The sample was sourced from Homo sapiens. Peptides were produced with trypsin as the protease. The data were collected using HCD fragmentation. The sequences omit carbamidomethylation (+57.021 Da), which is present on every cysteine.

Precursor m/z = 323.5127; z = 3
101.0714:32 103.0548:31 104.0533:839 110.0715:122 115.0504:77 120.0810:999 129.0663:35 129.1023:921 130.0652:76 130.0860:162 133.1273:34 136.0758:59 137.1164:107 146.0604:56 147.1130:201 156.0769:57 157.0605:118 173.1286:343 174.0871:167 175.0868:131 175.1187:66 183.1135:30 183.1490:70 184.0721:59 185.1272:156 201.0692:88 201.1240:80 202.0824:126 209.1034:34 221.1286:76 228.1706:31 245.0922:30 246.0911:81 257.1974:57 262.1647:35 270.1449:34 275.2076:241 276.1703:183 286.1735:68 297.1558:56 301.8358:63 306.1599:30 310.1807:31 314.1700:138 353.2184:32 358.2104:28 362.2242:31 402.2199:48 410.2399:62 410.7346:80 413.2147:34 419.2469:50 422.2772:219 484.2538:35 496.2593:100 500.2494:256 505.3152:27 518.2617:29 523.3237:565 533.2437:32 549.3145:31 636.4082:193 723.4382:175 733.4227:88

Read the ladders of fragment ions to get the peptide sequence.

Precursor m/z = 323.5127, charge = 3+, neutral mass = 967.516 Da.

y ladder, starting at 19.018 for water plus a proton, read from the C-terminus:
y1 147.1130: +128.0952 = K
y2 275.2076: +128.0946 = K
y3 422.2772: +147.0696 = F
y4 523.3237: +101.0465 = T
y5 636.4082: +113.0845 = L/I
y6 723.4382: +87.0300 = S
MH+ minus the last y ion: 245.09 = a gap that could be M + N

Combined: {245.09}SLTFKK. These steps give only the mass of each gap. Read L as L or I.

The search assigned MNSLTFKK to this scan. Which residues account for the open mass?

MN weighs 245.083, for the gap of 245.09.
Total: 967.516 Da calculated, 967.516 Da from the precursor.

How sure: 0.99
Peak identities:
* 147.1130 = y1
* 275.2076 = y2
* 422.2772 = y3
* 523.3237 = y4
* 262.1647 = y4^2
* 636.4082 = y5
* 723.4382 = y6
* 362.2242 = y6^2
* 419.2469 = y7^2
* 246.0911 = b2
* 129.1023 = y1-H2O
* 130.0860 = y1-NH3
* 257.1974 = y2-H2O
* 505.3152 = y4-H2O
* 353.2184 = y6-H2O^2
* 410.2399 = y7-H2O^2
* 410.7346 = y7-NH3^2
* 173.1286 = SL-CO internal
* 174.0871 = NS-CO internal
* 183.1135 = SL-H2O internal
* 184.0721 = NS-H2O internal
* 201.1240 = SL internal
* 202.0824 = NS internal
* 276.1703 = FK internal
* 104.0533 = imm. M
* 120.0810 = imm. F